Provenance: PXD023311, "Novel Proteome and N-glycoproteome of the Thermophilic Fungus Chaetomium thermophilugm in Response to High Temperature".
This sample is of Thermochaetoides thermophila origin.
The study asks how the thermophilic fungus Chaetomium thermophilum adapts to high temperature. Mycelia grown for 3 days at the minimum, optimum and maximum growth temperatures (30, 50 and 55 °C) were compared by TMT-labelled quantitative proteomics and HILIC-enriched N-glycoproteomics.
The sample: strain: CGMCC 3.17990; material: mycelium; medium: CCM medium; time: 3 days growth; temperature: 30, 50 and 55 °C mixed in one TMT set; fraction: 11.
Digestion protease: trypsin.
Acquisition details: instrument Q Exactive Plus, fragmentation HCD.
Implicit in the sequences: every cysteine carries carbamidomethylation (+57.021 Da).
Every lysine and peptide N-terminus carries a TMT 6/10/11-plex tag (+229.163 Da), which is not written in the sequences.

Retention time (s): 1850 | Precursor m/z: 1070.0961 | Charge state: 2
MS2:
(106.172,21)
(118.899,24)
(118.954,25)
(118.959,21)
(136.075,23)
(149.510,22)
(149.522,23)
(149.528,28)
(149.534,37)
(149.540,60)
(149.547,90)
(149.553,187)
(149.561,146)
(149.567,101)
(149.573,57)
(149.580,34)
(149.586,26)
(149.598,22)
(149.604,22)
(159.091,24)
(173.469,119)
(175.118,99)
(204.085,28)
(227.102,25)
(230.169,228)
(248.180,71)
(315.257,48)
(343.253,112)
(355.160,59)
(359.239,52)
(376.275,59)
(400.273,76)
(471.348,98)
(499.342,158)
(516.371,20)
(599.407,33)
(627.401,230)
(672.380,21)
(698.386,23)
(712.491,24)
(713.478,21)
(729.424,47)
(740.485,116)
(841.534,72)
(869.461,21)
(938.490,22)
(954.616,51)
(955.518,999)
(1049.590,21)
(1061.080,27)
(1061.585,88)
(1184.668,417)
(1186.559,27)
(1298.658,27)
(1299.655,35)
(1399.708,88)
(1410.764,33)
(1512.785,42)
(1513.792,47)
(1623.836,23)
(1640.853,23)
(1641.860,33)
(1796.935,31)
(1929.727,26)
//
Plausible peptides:
1. LGVQITIDDPEQLEAIR	very high
Modifications: only the fixed ones
Molecular formula: C91[13C]4H160N23[15N]O31
Mass error: -0.4 ppm
Protein: T-complex protein 1 subunit alpha (CTHT_0036130, G0S7A2)
Residues: 256-272
Stretches of unproven order: P10-E11, Q12-E14, A15-I16
Fragment assignments: 175.118 = y1, 227.102 = int(PE), 230.169 = tag ion, 315.257 = a1, 343.253 = b1, 355.160 = int(PEQ), 359.239 = y3, 400.273 = b2, 471.348 = a3, 499.342 = b3, 599.407 = a4, 627.401 = b4, 712.491 = a5, 729.424 = y6, 740.485 = b5, 841.534 = b6, 938.490 = y8-NH3, 954.616 = b7, 955.518 = y8, 1061.080 = prec-H2O++, 1061.585 = prec-NH3++, 1184.668 = b9, 1298.658 = y11, 1299.655 = y11 isotope, 1399.708 = y12, 1410.764 = b11, 1512.785 = y13, 1513.792 = y13 isotope, 1640.853 = y14, 1641.860 = y14 isotope, 1796.935 = y16